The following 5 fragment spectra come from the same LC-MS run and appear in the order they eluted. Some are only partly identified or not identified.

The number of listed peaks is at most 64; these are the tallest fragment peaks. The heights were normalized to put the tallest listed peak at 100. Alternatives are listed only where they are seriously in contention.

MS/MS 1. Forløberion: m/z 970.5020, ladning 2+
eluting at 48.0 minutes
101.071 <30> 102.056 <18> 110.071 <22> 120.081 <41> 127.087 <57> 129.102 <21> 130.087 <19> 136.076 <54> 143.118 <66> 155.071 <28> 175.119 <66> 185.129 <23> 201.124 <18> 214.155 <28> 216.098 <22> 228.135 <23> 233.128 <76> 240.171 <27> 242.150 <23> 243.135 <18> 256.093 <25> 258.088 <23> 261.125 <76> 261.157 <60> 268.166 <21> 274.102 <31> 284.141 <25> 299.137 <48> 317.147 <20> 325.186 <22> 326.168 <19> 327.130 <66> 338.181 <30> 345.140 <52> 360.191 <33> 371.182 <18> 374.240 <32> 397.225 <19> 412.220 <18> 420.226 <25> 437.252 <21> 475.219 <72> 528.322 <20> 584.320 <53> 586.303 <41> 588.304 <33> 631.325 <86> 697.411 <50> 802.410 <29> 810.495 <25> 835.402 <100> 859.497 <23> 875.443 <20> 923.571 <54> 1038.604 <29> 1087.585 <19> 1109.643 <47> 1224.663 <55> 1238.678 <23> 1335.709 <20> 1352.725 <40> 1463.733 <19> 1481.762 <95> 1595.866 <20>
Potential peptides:
1) ESGAIEQDADLIIFVYR via the M+1 peak (90%)
Chemical formula: C87H135N21O29
Calculated mass: 1937.9735 Da
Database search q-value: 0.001
Ion assignments:
101.071 <30>[immonium Q] 102.056 <18>[a1] 110.071 <22>[unknown] 120.081 <41>[immonium F] 127.087 <57>[unknown] 129.102 <21>[unknown] 130.087 <19>[unknown] 136.076 <54>[immonium Y] 143.118 <66>[unknown] 155.071 <28>[unknown] 175.119 <66>[y1] 185.129 <23>[unknown] 201.124 <18>[unknown] 214.155 <28>[unknown] 216.098 <22>[internal SGA] 228.135 <23>[unknown] 233.128 <76>[unknown] 240.171 <27>[unknown] 242.150 <23>[internal GAI] 243.135 <18>[unknown] 256.093 <25>[b3-18] 258.088 <23>[unknown] 261.125 <76>[unknown] 261.157 <60>[unknown] 268.166 <21>[unknown] 274.102 <31>[b3] 284.141 <25>[unknown] 299.137 <48>[unknown] 317.147 <20>[a4] 325.186 <22>[unknown] 326.168 <19>[unknown] 327.130 <66>[b4-18] 338.181 <30>[y2] 345.140 <52>[b4] 360.191 <33>[unknown] 371.182 <18>[unknown] 374.240 <32>[unknown] 397.225 <19>[unknown] 412.220 <18>[unknown] 420.226 <25>[y3-17] 437.252 <21>[y3] 475.219 <72>[unknown] 528.322 <20>[unknown] 584.320 <53>[y4] 586.303 <41>[unknown] 588.304 <33>[unknown] 631.325 <86>[unknown] 697.411 <50>[y5] 802.410 <29>[unknown] 810.495 <25>[y6] 835.402 <100>[unknown] 859.497 <23>[unknown] 875.443 <20>[unknown] 923.571 <54>[y7] 1038.604 <29>[y8] 1087.585 <19>[unknown] 1109.643 <47>[y9] 1224.663 <55>[y10] 1238.678 <23>[unknown] 1335.709 <20>[y11-17] 1352.725 <40>[y11] 1463.733 <19>[y12-18] 1481.762 <95>[y12] 1595.866 <20>[unknown]

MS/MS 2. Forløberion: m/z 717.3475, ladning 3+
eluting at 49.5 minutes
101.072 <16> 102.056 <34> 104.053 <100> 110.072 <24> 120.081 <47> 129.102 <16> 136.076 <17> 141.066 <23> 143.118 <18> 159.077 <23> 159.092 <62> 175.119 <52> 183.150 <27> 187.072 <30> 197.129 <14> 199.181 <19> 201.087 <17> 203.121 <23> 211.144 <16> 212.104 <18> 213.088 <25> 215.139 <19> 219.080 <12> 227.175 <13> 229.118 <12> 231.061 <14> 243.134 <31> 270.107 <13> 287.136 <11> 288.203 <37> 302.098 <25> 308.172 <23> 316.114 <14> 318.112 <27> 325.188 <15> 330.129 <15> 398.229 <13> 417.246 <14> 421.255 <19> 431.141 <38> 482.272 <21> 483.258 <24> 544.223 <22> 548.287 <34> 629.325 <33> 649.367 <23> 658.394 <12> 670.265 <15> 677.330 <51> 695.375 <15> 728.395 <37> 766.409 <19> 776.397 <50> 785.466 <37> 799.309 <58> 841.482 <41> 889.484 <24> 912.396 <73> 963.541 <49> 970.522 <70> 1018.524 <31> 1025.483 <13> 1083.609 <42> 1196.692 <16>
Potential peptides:
1) ADMVDDEELIELVEMEIR via the M+1 peak (90%)
Chemical formula: C90H149N21O35S2
Calculated mass: 2147.9966 Da
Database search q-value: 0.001
Ion assignments:
101.072 <16>[unknown] 102.056 <34>[immonium E] 104.053 <100>[immonium M] 110.072 <24>[unknown] 120.081 <47>[unknown] 129.102 <16>[unknown] 136.076 <17>[unknown] 141.066 <23>[unknown] 143.118 <18>[unknown] 159.077 <23>[a2] 159.092 <62>[unknown] 175.119 <52>[y1] 183.150 <27>[unknown] 187.072 <30>[b2] 197.129 <14>[unknown] 199.181 <19>[unknown] 201.087 <17>[unknown] 203.121 <23>[unknown] 211.144 <16>[unknown] 212.104 <18>[unknown] 213.088 <25>[unknown] 215.139 <19>[unknown] 219.080 <12>[unknown] 227.175 <13>[unknown] 229.118 <12>[unknown] 231.061 <14>[unknown] 243.134 <31>[unknown] 270.107 <13>[unknown] 287.136 <11>[unknown] 288.203 <37>[y2] 302.098 <25>[unknown] 308.172 <23>[unknown] 316.114 <14>[unknown] 318.112 <27>[b3] 325.188 <15>[unknown] 330.129 <15>[internal VDD] 398.229 <13>[unknown] 417.246 <14>[y3] 421.255 <19>[unknown] 431.141 <38>[unknown] 482.272 <21>[unknown] 483.258 <24>[unknown] 544.223 <22>[unknown] 548.287 <34>[y4] 629.325 <33>[unknown] 649.367 <23>[unknown] 658.394 <12>[unknown] 670.265 <15>[unknown] 677.330 <51>[y5] 695.375 <15>[unknown] 728.395 <37>[unknown] 766.409 <19>[unknown] 776.397 <50>[y6] 785.466 <37>[unknown] 799.309 <58>[unknown] 841.482 <41>[unknown] 889.484 <24>[y7] 912.396 <73>[unknown] 963.541 <49>[unknown] 970.522 <70>[unknown] 1018.524 <31>[y8] 1025.483 <13>[unknown] 1083.609 <42>[unknown] 1196.692 <16>[unknown]

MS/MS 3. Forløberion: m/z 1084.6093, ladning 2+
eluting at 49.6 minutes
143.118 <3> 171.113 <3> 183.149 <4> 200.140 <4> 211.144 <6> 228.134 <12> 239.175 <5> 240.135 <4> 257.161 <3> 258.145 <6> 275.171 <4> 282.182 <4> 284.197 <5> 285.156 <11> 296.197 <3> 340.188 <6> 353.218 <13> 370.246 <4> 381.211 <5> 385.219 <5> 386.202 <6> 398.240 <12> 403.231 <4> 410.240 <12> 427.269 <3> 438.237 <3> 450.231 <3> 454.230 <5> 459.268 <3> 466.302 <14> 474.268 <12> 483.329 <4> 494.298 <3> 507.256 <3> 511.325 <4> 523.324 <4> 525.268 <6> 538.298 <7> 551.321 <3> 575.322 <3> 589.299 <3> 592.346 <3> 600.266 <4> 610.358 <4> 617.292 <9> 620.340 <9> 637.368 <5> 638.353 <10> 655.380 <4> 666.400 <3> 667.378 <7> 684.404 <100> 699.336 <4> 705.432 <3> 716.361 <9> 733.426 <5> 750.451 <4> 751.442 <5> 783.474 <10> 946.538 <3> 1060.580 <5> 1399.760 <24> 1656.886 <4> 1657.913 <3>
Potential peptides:
1) LGLNLGSLPLENYVPLAQQK via the M+1 peak (99%)
Chemical formula: C99H163N25O29
Calculated mass: 2166.2049 Da
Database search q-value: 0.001
Ion assignments:
143.118 <3>[a2] 171.113 <3>[b2] 183.149 <4>[internal LP-28] 200.140 <4>[internal LN-28] 211.144 <6>[internal LP] 228.134 <12>[internal LN] 239.175 <5>[unknown] 240.135 <4>[unknown] 257.161 <3>[y2-18] 258.145 <6>[y2-17] 275.171 <4>[y2] 282.182 <4>[internal PLA] 284.197 <5>[b3] 285.156 <11>[internal GLN] 296.197 <3>[unknown] 340.188 <6>[internal PLE] 353.218 <13>[unknown] 370.246 <4>[a4] 381.211 <5>[b4-17] 385.219 <5>[y3-18] 386.202 <6>[y3-17] 398.240 <12>[b4] 403.231 <4>[y3] 410.240 <12>[internal PLAQ] 427.269 <3>[unknown] 438.237 <3>[unknown] 450.231 <3>[unknown] 454.230 <5>[internal PLEN] 459.268 <3>[unknown] 466.302 <14>[unknown] 474.268 <12>[y4] 483.329 <4>[a5] 494.298 <3>[b5-17] 507.256 <3>[unknown] 511.325 <4>[b5] 523.324 <4>[unknown] 525.268 <6>[unknown] 538.298 <7>[internal PLAQQ] 551.321 <3>[b6-17] 575.322 <3>[unknown] 589.299 <3>[unknown] 592.346 <3>[unknown] 600.266 <4>[unknown] 610.358 <4>[unknown] 617.292 <9>[internal PLENY] 620.340 <9>[unknown] 637.368 <5>[b7-18] 638.353 <10>[b7-17] 655.380 <4>[b7] 666.400 <3>[unknown] 667.378 <7>[y6-17] 684.404 <100>[y6] 699.336 <4>[unknown] 705.432 <3>[unknown] 716.361 <9>[internal PLENYV] 733.426 <5>[unknown] 750.451 <4>[b8-18] 751.442 <5>[b8-17] 783.474 <10>[y7] 946.538 <3>[y8] 1060.580 <5>[y9] 1399.760 <24>[y12] 1656.886 <4>[y15] 1657.913 <3>[unknown]

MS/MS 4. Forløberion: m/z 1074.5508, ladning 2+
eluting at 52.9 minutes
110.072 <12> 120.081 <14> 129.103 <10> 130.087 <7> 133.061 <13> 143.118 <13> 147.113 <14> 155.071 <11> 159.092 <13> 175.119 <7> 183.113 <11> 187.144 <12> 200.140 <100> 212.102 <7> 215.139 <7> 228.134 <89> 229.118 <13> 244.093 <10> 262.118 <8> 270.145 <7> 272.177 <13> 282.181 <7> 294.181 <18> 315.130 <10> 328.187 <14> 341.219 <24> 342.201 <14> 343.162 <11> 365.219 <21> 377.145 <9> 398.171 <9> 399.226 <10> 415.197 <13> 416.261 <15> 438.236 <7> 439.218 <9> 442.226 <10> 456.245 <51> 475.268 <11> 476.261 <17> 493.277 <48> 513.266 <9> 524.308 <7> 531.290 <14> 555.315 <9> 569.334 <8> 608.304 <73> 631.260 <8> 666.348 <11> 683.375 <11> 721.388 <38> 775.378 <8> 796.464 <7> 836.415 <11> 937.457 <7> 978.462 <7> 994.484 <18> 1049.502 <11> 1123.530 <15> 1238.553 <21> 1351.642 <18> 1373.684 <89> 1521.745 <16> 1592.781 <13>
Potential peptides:
1) NILDVAGLLDEGTDIDQAFK via the M+1 peak (99%)
Chemical formula: C94H151N23O34
Calculated mass: 2146.0794 Da
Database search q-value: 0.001
Ion assignments:
110.072 <12>[unknown] 120.081 <14>[immonium F] 129.103 <10>[y1-18] 130.087 <7>[y1-17] 133.061 <13>[unknown] 143.118 <13>[unknown] 147.113 <14>[y1] 155.071 <11>[unknown] 159.092 <13>[unknown] 175.119 <7>[unknown] 183.113 <11>[unknown] 187.144 <12>[unknown] 200.140 <100>[a2] 212.102 <7>[unknown] 215.139 <7>[unknown] 228.134 <89>[b2] 229.118 <13>[internal LD] 244.093 <10>[internal DQ] 262.118 <8>[unknown] 270.145 <7>[unknown] 272.177 <13>[unknown] 282.181 <7>[unknown] 294.181 <18>[y2] 315.130 <10>[internal DQA] 328.187 <14>[internal LDV] 341.219 <24>[b3] 342.201 <14>[internal ILD] 343.162 <11>[internal DVAG] 365.219 <21>[y3] 377.145 <9>[unknown] 398.171 <9>[unknown] 399.226 <10>[internal LDVA] 415.197 <13>[unknown] 416.261 <15>[unknown] 438.236 <7>[b4-18] 439.218 <9>[b4-17] 442.226 <10>[unknown] 456.245 <51>[b4] 475.268 <11>[y4-18] 476.261 <17>[unknown] 493.277 <48>[y4] 513.266 <9>[unknown] 524.308 <7>[unknown] 531.290 <14>[unknown] 555.315 <9>[b5] 569.334 <8>[unknown] 608.304 <73>[y5] 631.260 <8>[unknown] 666.348 <11>[b7-17] 683.375 <11>[b7] 721.388 <38>[y6] 775.378 <8>[unknown] 796.464 <7>[b8] 836.415 <11>[y7] 937.457 <7>[y8] 978.462 <7>[unknown] 994.484 <18>[y9] 1049.502 <11>[unknown] 1123.530 <15>[y10] 1238.553 <21>[y11] 1351.642 <18>[y12] 1373.684 <89>[unknown] 1521.745 <16>[y14] 1592.781 <13>[y15]

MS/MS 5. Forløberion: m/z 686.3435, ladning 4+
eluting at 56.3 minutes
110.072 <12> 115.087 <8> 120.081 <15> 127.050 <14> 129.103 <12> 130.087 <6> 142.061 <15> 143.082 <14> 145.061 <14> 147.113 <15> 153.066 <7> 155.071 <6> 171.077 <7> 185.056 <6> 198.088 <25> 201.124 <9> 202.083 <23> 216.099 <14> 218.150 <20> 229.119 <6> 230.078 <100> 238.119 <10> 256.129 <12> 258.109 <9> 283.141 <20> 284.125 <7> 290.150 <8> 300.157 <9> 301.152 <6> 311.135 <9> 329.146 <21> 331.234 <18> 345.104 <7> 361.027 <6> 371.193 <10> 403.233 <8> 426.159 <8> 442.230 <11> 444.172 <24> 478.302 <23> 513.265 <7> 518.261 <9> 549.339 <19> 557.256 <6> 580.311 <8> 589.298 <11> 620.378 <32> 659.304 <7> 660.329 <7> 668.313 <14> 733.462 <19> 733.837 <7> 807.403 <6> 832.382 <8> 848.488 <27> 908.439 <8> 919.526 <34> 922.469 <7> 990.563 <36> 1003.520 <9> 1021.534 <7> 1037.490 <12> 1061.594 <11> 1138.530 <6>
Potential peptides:
1) [Carbamidomethyl]-DGVDILHTIGGDDTNTAAADLAAFLAK (70%)
2) none of these (30%)
Ion assignments:
110.072 <12>[immonium H] 115.087 <8>[internal AA-28] 120.081 <15>[immonium F] 127.050 <14>[unknown] 129.103 <12>[y1-18] 130.087 <6>[y1-17] 142.061 <15>[unknown] 143.082 <14>[internal AA] 145.061 <14>[a1] 147.113 <15>[y1] 153.066 <7>[unknown] 155.071 <6>[unknown] 171.077 <7>[unknown] 185.056 <6>[unknown] 198.088 <25>[internal TN-18] 201.124 <9>[y2-17] 202.083 <23>[a2] 216.099 <14>[internal TN] 218.150 <20>[y2] 229.119 <6>[internal DI] 230.078 <100>[b2] 238.119 <10>[unknown] 256.129 <12>[unknown] 258.109 <9>[internal AAD] 283.141 <20>[unknown] 284.125 <7>[unknown] 290.150 <8>[internal AAF] 300.157 <9>[internal ADL] 301.152 <6>[a3] 311.135 <9>[b3-18] 329.146 <21>[b3] 331.234 <18>[y3] 345.104 <7>[internal GGDD] 361.027 <6>[unknown] 371.193 <10>[internal AADL] 403.233 <8>[internal LAAF] 426.159 <8>[b4-18] 442.230 <11>[unknown] 444.172 <24>[b4] 478.302 <23>[y4] 513.265 <7>[unknown] 518.261 <9>[unknown] 549.339 <19>[y5] 557.256 <6>[b5] 580.311 <8>[unknown] 589.298 <11>[unknown] 620.378 <32>[y6] 659.304 <7>[unknown] 660.329 <7>[unknown] 668.313 <14>[unknown] 733.462 <19>[y7] 733.837 <7>[b14^2] 807.403 <6>[b7] 832.382 <8>[b16-18^2] 848.488 <27>[y8] 908.439 <8>[b8] 919.526 <34>[y9] 922.469 <7>[unknown] 990.563 <36>[y10] 1003.520 <9>[b9-18] 1021.534 <7>[b9] 1037.490 <12>[unknown] 1061.594 <11>[y11] 1138.530 <6>[unknown]

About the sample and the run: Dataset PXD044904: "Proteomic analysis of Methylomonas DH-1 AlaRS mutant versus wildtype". Sample origin: Methylomonas sp. Experimental condition: strain: DH-1; material: cells; medium: nitrate mineral salts medium with 20% methane. Digested with trypsin. Instrument = Q Exactive Plus; fragmentation = HCD.